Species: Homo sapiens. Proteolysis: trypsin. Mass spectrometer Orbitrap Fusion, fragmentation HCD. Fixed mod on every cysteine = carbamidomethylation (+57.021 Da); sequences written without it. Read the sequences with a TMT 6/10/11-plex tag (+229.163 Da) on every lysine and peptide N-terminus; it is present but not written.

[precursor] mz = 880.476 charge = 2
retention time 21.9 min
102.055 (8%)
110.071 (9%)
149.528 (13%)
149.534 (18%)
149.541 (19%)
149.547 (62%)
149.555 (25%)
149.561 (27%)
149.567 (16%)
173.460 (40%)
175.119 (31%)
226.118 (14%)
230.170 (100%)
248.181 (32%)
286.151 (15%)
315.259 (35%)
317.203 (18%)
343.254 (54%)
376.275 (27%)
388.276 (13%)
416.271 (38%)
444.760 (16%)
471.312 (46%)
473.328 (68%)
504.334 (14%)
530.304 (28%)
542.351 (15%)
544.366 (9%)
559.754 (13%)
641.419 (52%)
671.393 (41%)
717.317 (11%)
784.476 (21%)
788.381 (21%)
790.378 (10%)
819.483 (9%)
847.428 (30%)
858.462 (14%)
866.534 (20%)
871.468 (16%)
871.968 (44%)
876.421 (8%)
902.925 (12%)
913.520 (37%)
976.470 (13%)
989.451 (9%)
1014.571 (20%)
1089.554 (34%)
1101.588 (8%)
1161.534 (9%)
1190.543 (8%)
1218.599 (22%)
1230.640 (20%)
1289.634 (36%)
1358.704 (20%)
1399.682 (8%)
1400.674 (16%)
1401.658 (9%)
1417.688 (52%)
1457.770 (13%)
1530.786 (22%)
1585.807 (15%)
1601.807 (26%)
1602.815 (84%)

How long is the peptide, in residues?
Length: 13 residues.

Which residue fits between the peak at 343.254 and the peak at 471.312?
The distance between the peaks is 128.058, which fits the residue mass of glutamine (Q), 128.059.

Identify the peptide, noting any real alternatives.
LQAELETSEQVQR [99%]

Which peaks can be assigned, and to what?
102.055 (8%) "imm. E"
110.071 (9%) "none"
149.528 (13%) "none"
149.534 (18%) "none"
149.541 (19%) "none"
149.547 (62%) "none"
149.555 (25%) "none"
149.561 (27%) "none"
149.567 (16%) "none"
173.460 (40%) "none"
175.119 (31%) "y1"
226.118 (14%) "none"
230.170 (100%) "cleaved tag"
248.181 (32%) "none"
286.151 (15%) "y2-NH3"
315.259 (35%) "a1"
317.203 (18%) "none"
343.254 (54%) "b1"
376.275 (27%) "none"
388.276 (13%) "none"
416.271 (38%) "none"
444.760 (16%) "none"
471.312 (46%) "b2"
473.328 (68%) "none"
504.334 (14%) "none"
530.304 (28%) "y4"
542.351 (15%) "b3"
544.366 (9%) "none"
559.754 (13%) "none"
641.419 (52%) "none"
671.393 (41%) "b4"
717.317 (11%) "none"
784.476 (21%) "b5"
788.381 (21%) "none"
790.378 (10%) "none"
819.483 (9%) "none"
847.428 (30%) "y7"
858.462 (14%) "none"
866.534 (20%) "none"
871.468 (16%) "precursor-H2O(2+)"
871.968 (44%) "precursor-NH3(2+)"
876.421 (8%) "none"
902.925 (12%) "none"
913.520 (37%) "b6"
976.470 (13%) "y8"
989.451 (9%) "none"
1014.571 (20%) "b7"
1089.554 (34%) "y9"
1101.588 (8%) "none"
1161.534 (9%) "none"
1190.543 (8%) "none"
1218.599 (22%) "y10"
1230.640 (20%) "b9"
1289.634 (36%) "y11"
1358.704 (20%) "b10"
1399.682 (8%) "y12-H2O"
1400.674 (16%) "y12-NH3"
1401.658 (9%) "none"
1417.688 (52%) "y12"
1457.770 (13%) "b11"
1530.786 (22%) "none"
1585.807 (15%) "none"
1601.807 (26%) "none"
1602.815 (84%) "none"

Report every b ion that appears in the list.
b1, b2, b3, b4, b5, b6, b7, b9, b10 and b11.

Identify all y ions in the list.
y1, y4, y7, y8, y9, y10, y11 and y12.

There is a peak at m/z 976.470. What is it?
The peak at m/z 976.470 comes from y8, that is, the last 8 residues (ETSEQVQR), charge 1+.